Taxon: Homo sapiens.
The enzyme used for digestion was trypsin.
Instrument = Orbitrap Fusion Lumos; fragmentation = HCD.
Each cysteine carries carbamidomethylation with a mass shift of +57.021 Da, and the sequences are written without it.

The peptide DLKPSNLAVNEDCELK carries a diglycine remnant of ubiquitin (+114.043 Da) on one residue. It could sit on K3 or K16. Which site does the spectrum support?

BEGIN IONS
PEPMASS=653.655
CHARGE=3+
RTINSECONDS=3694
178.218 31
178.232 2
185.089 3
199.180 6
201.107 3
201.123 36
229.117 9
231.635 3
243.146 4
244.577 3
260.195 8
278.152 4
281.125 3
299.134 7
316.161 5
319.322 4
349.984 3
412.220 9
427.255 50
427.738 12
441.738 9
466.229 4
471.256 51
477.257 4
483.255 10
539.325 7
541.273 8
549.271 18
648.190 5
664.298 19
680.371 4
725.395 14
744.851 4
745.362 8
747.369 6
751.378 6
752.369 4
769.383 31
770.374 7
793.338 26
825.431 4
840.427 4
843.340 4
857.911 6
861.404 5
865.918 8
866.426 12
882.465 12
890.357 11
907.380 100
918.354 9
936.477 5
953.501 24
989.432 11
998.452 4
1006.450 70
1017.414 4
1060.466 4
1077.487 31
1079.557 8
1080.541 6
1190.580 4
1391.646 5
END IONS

The modification lies on K3, hence DLK(gg)PSNLAVNEDCELK. Evidence: b3 at 471.256, b6 at 769.383 and y8 at 1006.450. Fits K3. Does not fit K16.

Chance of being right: 0.99
Peak identities: 201.123 = a2 | 229.117 = b2 | 260.195 = y2 | 281.125 = int. PSN-H2O | 299.134 = int. PSN | 412.220 = int. PSNL | 441.738 = b7(2+) | 471.256 = b3 | 477.257 = b8(2+) | 483.255 = int. PSNLA | 541.273 = int. K(gg)PSN | 549.271 = y4 | 664.298 = y5 | 744.851 = y13(2+) | 751.378 = b6-H2O | 769.383 = b6 | 793.338 = y6 | 865.918 = y14(2+) | 866.426 = y14(2+) iso1 | 882.465 = b7 | 890.357 = y7-NH3 | 907.380 = y7 | 936.477 = b8-NH3 | 953.501 = b8 | 989.432 = y8-NH3 | 1006.450 = y8 | 1060.466 = y9-NH3 | 1077.487 = y9 | 1190.580 = y10 | 1391.646 = y12